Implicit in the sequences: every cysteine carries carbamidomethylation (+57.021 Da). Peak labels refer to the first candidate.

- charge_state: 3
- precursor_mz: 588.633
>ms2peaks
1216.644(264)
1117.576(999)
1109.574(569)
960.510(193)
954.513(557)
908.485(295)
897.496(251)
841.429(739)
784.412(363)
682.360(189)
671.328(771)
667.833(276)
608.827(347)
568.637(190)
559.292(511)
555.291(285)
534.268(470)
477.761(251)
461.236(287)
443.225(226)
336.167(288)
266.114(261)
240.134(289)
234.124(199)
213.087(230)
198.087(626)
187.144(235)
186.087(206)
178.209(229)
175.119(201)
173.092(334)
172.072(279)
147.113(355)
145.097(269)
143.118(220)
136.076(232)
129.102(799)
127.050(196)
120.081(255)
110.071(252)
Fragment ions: no assignments
Interpretation: no reliable match
Precursor neutral mass: 1762.877 Da

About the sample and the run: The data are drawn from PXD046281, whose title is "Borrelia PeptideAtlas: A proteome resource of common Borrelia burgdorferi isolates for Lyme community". Species sampled: Borreliella burgdorferi. Recorded for this sample: run type: fraction series; strain: B31-5A4; extract: total proteome, high pH reversed-phase fractionation; fraction: fraction 7.